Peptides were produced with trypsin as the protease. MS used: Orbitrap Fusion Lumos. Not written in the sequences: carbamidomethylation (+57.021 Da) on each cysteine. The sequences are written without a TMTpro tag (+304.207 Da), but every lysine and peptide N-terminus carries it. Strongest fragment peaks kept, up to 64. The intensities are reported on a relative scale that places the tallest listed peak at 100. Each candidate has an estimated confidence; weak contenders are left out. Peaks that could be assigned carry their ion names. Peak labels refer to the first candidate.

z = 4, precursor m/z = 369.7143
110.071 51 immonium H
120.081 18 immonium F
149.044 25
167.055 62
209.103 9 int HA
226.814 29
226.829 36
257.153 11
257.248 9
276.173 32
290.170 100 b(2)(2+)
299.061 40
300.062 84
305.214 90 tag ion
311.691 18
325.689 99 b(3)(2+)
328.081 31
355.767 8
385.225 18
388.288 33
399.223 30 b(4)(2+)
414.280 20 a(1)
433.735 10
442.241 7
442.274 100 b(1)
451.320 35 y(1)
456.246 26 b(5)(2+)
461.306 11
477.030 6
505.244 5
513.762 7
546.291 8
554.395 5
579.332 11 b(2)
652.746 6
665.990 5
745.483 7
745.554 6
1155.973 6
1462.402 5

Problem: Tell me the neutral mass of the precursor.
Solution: Take the m/z, subtract 1.00728, multiply what remains by 4, and you get 1474.828 Da.

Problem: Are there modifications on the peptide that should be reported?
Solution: No modification to report.

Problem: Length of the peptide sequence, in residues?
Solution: A total of 7 residues.

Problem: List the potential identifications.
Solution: HHAFNNK (99%)

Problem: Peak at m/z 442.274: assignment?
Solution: The m/z 442.274 peak is b(1), meaning the first residue (H), charge 1+.

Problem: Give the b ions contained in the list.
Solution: b1, b2, b3, b4 and b5.

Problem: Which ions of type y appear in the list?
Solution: y1.